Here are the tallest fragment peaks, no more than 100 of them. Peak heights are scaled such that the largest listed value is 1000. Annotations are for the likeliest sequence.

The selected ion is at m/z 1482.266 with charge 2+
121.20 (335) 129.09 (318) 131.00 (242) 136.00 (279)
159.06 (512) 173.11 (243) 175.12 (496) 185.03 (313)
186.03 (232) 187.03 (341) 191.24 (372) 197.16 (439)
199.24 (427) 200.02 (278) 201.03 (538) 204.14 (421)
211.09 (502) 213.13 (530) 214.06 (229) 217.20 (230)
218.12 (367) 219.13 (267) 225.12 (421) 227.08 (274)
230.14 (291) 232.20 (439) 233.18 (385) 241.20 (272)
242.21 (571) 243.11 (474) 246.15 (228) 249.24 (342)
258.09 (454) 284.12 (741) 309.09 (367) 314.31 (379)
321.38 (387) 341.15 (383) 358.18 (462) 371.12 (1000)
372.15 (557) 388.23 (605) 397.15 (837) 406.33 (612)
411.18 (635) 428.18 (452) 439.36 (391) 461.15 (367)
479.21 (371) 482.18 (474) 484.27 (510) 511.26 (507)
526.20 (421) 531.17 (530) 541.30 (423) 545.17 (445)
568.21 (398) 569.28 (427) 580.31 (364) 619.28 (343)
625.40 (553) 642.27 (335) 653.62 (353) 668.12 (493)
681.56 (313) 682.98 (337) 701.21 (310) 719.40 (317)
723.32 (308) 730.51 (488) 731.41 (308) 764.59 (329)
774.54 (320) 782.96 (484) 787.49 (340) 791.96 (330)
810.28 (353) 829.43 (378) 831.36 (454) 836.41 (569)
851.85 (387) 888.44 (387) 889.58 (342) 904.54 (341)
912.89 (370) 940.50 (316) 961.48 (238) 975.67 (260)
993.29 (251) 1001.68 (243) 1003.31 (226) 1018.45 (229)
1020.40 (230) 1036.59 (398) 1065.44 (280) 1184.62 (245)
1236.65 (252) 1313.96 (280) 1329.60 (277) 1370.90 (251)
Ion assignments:
129.09 y1-H2O+
136.00 immonium Y
204.14 y2+
242.21 b2+
371.12 b3+
406.33 y4+
484.27 b4+
831.36 y8+
888.44 y9+
961.48 y19++
1001.68 y10+
Ranked matches:
1. LQELYPDAIEVATADAYVLGLNVVSDGK [0.90]
Modified residues: none | Chemical formula: C133H211N31O45 | Theoretical neutral mass: 2962.5175 Da | Cleavages seen: 9 of 27

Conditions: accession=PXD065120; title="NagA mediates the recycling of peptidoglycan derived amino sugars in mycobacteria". Sampled organism(s): Mycolicibacterium smegmatis. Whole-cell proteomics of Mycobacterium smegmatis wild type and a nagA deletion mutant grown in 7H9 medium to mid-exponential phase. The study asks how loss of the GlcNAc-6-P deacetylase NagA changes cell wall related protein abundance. Recorded for this sample: material: whole cells; medium: Middlebrook 7H9; time: mid-exponential phase (OD600 0.8); genotype: nagA deletion mutant. Protein cleavage by trypsin. Data were collected on Orbitrap Fusion. MS2 resolution: low (0.5 m/z tolerance).